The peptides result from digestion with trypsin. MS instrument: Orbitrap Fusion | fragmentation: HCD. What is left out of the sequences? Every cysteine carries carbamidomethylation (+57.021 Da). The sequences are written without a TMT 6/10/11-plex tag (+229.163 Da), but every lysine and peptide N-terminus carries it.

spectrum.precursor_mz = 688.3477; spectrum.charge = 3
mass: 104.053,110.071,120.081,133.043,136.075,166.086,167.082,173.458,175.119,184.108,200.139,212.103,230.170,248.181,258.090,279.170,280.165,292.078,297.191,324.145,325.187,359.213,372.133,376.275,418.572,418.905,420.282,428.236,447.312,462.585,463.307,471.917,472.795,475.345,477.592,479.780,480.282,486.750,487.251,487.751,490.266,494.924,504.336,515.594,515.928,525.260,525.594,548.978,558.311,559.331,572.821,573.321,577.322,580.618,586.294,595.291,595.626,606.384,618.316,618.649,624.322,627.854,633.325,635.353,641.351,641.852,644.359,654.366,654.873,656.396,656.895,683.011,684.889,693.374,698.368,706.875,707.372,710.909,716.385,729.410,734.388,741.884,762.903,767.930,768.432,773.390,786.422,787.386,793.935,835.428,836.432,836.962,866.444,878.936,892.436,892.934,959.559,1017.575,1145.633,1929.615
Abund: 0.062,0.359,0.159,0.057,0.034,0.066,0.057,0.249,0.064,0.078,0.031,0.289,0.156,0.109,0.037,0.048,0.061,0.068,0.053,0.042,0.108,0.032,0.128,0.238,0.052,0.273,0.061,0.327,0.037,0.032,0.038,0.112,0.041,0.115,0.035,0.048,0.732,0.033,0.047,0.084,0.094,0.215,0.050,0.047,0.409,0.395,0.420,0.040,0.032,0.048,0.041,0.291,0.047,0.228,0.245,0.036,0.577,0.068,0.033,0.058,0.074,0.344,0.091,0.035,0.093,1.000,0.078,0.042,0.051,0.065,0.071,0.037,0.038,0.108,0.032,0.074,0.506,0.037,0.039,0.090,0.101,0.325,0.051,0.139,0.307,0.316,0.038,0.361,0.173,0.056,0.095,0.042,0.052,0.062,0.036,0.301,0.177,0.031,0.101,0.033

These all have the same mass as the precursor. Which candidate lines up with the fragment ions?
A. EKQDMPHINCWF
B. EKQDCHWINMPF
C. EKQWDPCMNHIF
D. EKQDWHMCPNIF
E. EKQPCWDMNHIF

D, sequence EKQDWHMCPNIF. Totals of matched b and y ions: 4 for A, 5 for B, 6 for C, 12 for D and 5 for E.

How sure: confident, 99%
Fragment matches: 104.053 immonium M, 110.071 immonium H, 120.081 immonium F, 133.043 immonium C(cam), 166.086 y1, 230.170 cleaved tag, 279.170 y2, 325.187 internal PNI, 359.213 b1, 372.133 internal CPN, 480.282 b4^2+, 490.266 y4, 573.321 b5^2+, 641.852 b6^2+, 698.368 b7-H2O^2+, 707.372 b7^2+, 787.386 b8^2+, 892.934 b10^2+, 959.559 b4, 1145.633 b5